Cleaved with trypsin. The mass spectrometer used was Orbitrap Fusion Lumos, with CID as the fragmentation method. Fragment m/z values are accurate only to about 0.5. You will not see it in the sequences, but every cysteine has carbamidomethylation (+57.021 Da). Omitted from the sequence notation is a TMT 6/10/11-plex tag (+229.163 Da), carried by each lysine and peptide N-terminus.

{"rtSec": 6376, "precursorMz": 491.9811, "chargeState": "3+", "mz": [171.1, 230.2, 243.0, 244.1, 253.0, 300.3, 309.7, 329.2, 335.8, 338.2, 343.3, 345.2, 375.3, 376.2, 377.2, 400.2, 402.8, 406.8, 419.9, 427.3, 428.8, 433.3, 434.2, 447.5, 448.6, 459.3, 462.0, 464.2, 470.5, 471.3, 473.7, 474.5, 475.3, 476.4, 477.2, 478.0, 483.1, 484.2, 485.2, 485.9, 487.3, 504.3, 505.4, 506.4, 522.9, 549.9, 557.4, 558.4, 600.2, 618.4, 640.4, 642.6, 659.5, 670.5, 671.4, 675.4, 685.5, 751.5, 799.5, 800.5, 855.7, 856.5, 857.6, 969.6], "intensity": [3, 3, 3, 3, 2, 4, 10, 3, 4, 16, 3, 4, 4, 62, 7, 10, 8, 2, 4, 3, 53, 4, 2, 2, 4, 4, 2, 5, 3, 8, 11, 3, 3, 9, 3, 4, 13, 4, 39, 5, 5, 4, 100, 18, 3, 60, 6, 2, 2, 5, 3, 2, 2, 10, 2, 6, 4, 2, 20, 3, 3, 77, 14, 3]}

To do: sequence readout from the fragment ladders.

The precursor's neutral mass is 1472.921 Da, given m/z 491.9811 and charge 3+.

y ladder (C-terminus first), start = water + proton (19.018):
y1 376.2: +357.2 = K(+229.16)
y2 505.4: +129.2 = E
y3 618.4: +113.0 = L/I
y4 675.4: +57.0 = G
From the final y ion to the full peptide (MH+): 798.5 = an open gap

b series, N-terminal residue first, counted from a proton (1.007):
b? 557.4: +556.4 = an open gap
b? 670.5: +113.1 = L/I
b? 799.5: +129.0 = E
b? 856.5: +57.0 = G
b? 969.6: +113.1 = L/I
From: last b ion; to: whole peptide (MH+ - H2O); difference: 486.3 = a mass that would fit E + K(+229.16)

So far the sequence reads <gap 556.4>LEGLEK, with masses in place of the unread parts. Leu and Ile weigh the same, so both are written L.

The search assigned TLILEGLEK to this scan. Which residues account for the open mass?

556.4 Da is [TMT6plex]-TLI, whose residues add up to 556.379.
Total: 1472.922 Da calculated, 1472.921 Da from the precursor.

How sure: very high
Labelled peaks: 309.7 (y(3)²⁺), 335.8 (b(4)²⁺), 338.2 (y(4)²⁺), 376.2 (y(1)), 377.2 (y(1) iso1), 400.2 (b(5)²⁺), 402.8 (y(5)²⁺), 428.8 (b(6)²⁺), 459.3 (y(6)²⁺), 476.4 (b(7)-H2O²⁺), 485.2 (b(7)²⁺), 487.3 (y(2)-H2O), 505.4 (y(2)), 506.4 (y(2) iso1), 549.9 (b(8)²⁺), 557.4 (b(3)), 558.4 (b(3) iso1), 618.4 (y(3)), 670.5 (b(4)), 671.4 (b(4) iso1), 675.4 (y(4)), 799.5 (b(5)), 800.5 (b(5) iso1), 856.5 (b(6)), 857.6 (b(6) iso1), 969.6 (b(7))